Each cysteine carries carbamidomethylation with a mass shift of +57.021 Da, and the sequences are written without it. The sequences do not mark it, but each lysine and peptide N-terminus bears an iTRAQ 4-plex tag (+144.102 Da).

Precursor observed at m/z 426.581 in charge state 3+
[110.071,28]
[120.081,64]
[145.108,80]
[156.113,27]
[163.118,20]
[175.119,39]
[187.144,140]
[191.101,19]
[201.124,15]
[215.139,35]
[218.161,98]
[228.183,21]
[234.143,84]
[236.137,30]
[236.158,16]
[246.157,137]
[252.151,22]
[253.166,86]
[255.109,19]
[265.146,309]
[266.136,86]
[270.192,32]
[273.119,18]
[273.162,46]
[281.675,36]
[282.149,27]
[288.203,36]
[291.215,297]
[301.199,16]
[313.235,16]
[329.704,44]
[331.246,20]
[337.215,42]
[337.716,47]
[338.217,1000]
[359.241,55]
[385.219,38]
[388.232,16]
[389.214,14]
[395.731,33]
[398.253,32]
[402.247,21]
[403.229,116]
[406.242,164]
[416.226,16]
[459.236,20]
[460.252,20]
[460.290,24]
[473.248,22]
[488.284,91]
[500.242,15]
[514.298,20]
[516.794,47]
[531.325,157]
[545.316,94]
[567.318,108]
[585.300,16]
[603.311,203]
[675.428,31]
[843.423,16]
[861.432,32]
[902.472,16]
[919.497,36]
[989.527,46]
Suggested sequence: TIEDLRDK
Confidence: confident, 99%
Alternatives: none in contention
Modified residues: only the fixed ones
Elemental formula: C49[13C]6H96N14[15N]2O18
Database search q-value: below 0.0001
From protein: Keratin, type I cytoskeletal 19 (Krt19, P19001)
Position in protein: 136-143
Protein's organism: Mus musculus
Neutral mass: 1276.721 Da
Interpreted peaks: 291.215 [y1]; 406.242 [y2]; 281.675 [y3(2+)]; 675.428 [y4]; 338.217 [y4(2+)]; 395.731 [y5(2+)]; 919.497 [y6]; 460.252 [y6(2+)]; 516.794 [y7(2+)]; 246.157 [b1]; 359.241 [b2]; 488.284 [b3]; 603.311 [b4]; 388.232 [y2-H2O]; 389.214 [y2-NH3]; 545.316 [y3-NH3]; 273.162 [y3-NH3(2+)]; 329.704 [y4-NH3(2+)]; 902.472 [y6-NH3]; 585.300 [b4-H2O]; 218.161 [a1]; 331.246 [a2]; 460.290 [a3]; 270.192 [int LR]; 385.219 [int DLR]; 145.108 [tag ion]

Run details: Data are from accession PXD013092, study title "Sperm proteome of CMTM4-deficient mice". Species of origin: Mus musculus. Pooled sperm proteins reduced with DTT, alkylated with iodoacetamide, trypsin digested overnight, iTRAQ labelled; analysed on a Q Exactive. Experimental condition: material: sperm; itraq mix: Cmtm4 knockout and wild type. Cleaved with trypsin. Data were collected on Q Exactive.